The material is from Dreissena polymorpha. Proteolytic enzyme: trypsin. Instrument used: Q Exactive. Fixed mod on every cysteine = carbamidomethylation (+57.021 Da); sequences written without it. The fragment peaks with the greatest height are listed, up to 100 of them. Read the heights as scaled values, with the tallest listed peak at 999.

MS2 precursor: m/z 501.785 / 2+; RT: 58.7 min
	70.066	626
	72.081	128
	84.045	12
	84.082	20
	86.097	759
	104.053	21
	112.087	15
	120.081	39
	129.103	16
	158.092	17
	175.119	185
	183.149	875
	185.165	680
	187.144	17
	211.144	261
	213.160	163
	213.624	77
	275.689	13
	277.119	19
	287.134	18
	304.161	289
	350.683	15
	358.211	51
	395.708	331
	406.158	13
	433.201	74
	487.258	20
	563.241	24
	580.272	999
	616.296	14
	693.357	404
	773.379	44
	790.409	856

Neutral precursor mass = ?
A neutral mass of 1001.555 Da follows from (m/z − 1.00728) × 2.

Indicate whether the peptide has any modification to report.
No modifications to list.

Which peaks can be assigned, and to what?
y1 175.119, y2 304.161, y3 433.201, y4 580.272, y5 693.357, y6 790.409, y6(2+) 395.708, b2 213.160, y1-NH3 158.092, y2-NH3 287.134, y4-NH3 563.241, y6-NH3 773.379, a2 185.165, int PI-CO 183.149, int PI 211.144, int FE 277.119, int PIF 358.211, int FEE 406.158, int PIFE 487.258, int PIFEE 616.296, imm P 70.066, imm V 72.081, imm E-H2O 84.045, imm L/I 86.097, imm R-NH3 112.087, imm F 120.081

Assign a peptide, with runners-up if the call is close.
{"IVPIFEER": "confident, 99%"}

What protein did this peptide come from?
alpha-L-fucosidase (DPMN_150075, A0A9D4J1P8), residues 332 to 339 (not unique: other genes encoding it, 1).